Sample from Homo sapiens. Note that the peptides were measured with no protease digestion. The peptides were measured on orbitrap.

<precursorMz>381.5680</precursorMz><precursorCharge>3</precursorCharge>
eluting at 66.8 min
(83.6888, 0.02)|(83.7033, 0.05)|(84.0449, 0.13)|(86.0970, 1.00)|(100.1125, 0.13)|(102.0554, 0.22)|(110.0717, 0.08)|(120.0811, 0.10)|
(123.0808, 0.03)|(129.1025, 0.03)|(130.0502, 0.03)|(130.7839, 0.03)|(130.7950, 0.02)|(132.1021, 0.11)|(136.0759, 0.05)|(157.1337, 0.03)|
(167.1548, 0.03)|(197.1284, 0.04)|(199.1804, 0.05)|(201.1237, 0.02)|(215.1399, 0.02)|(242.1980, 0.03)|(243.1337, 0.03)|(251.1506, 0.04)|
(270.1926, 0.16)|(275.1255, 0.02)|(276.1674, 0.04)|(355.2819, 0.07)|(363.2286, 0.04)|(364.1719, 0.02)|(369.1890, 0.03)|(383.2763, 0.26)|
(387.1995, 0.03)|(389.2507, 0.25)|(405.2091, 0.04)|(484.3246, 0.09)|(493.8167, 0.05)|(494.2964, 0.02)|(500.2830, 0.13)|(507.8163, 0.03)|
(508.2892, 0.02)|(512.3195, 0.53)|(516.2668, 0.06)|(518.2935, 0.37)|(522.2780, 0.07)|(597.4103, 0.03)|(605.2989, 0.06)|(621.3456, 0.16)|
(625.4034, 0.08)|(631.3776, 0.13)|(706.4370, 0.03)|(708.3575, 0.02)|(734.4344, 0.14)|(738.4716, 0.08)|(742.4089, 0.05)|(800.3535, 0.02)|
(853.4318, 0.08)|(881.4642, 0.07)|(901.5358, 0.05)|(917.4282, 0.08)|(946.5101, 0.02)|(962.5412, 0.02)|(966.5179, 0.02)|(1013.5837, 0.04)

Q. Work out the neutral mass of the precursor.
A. It comes to 1141.682 Da, via (m/z − 1.00728) × 3.

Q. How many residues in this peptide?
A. 9 residues long.

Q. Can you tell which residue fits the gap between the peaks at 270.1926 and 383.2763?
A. Delta = 113.0837; match: leucine or isoleucine (L/I) (residue mass 113.0841).

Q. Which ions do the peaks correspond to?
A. 132.10 (y1 +L), 389.25 (y3 +TR), 518.29 (y4 +E), 631.38 (y5 +L), 270.19 (b2 +RL), 383.28 (b3 +L), 512.32 (b4 +E), 625.40 (b5 +L), 500.28 (y4-H2O), 742.41 (y6-H2O), 242.20 (a2), 355.28 (a3), 484.32 (a4), 597.41 (a5), 215.14 (internal LE-CO), 243.13 (internal LE), 369.19 (internal ETR-H2O), 387.20 (internal ETR), 84.04 (imm(E-H2O)), 86.10 (imm(L/I)), 102.06 (imm(E))

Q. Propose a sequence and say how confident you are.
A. RLLELETRL [confident]

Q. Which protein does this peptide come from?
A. Citron Rho-interacting kinase (CIT, O14578), residues 850 to 858.

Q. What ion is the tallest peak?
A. Peak at m/z 86.0970, assigned imm(L/I): the immonium ion of leucine or isoleucine.

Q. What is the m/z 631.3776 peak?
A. m/z 631.3776 is labelled y5, which refers to the last 5 residues (LETRL), charge 1+.

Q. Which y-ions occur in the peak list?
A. y1, y3, y4 and y5.